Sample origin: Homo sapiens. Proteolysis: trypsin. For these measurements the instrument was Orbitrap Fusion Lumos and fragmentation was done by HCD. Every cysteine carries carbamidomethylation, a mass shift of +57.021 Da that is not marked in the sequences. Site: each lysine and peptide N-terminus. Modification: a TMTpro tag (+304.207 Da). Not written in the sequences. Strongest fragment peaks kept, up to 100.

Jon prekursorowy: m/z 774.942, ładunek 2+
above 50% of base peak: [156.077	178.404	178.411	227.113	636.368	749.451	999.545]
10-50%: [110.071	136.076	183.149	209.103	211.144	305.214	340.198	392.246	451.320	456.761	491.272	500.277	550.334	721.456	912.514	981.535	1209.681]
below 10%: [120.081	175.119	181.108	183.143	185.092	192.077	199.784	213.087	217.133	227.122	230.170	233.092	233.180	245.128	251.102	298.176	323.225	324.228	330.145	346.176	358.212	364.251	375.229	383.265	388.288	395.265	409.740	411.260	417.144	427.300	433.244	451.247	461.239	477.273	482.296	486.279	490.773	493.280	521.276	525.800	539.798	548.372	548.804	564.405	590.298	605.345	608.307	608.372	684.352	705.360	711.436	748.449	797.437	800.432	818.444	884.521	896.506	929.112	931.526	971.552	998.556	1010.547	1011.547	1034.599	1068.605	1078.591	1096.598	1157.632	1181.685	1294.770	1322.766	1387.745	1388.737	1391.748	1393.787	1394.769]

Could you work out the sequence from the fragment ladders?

For precursor m/z 774.942 and charge 2+: neutral mass 1547.869 Da.

y ladder as read from the C-terminus, with water plus a proton (19.018) as the base:
y1 156.077: +137.059 = H
y2 227.113: +71.036 = A
y3 340.198: +113.085 = L/I
y5 550.334: +210.136 = perhaps L/I + P (order unknown)
y7 800.432: +250.098 = perhaps S + Y (order unknown)
y ion 1157.632: +357.200 = a gap of unknown composition
From the last y ion to the whole peptide (MH+): 391.24 = S with the terminal +304.21

b series from the N-terminal end, starting value H+ (1.007):
b1 392.246: +391.239 = S with the terminal +304.21
b3 636.368: +244.122 = perhaps F + P, or L/I + M (order unknown)
b4 749.451: +113.083 = L/I
b5 912.514: +163.063 = Y
b6 999.545: +87.031 = S
b7 1096.598: +97.053 = P
b8 1209.681: +113.083 = L/I
b9 1322.766: +113.085 = L/I
Delta mass, final b ion to full peptide (MH+ minus water): 208.10 = perhaps A + H (order unknown)

So far the sequence reads S{244.122}LYSPLLAH, with masses in place of the unread parts. Any L could be I.

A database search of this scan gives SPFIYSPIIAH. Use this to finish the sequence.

244.122: PF, 244.121 by calculation
The whole peptide comes to 1547.867 Da, against 1547.869 measured.

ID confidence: secure
Interpreted peaks:
110.071: Imm-H
120.081: Imm-F
136.076: Imm-Y
156.077: y(1)
183.149: int. PI-CO
185.092: int. SP
209.103: y(2)-H2O
211.144: int. PI
217.133: int. PF-CO
227.113: y(2)
233.092: int. YS-H2O
245.128: int. PF
251.102: int. YS
298.176: int. SPI
305.214: tag ion
324.228: int. PII
340.198: y(3)
358.212: int. PFI
364.251: a(1)
392.246: b(1)
395.265: int. PIIA
411.260: int. SPII
461.239: int. IYSP
521.276: int. PFIY
550.334: y(5)
608.307: int. PFIYS
608.372: a(3)
636.368: b(3)
705.360: int. PFIYSP
721.456: a(4)
749.451: b(4)
800.432: y(7)
884.521: a(5)
912.514: b(5)
971.552: a(6)
981.535: b(6)-H2O
999.545: b(6)
1068.605: a(7)
1078.591: b(7)-H2O
1096.598: b(7)
1157.632: y(10)
1181.685: a(8)
1209.681: b(8)
1294.770: a(9)
1322.766: b(9)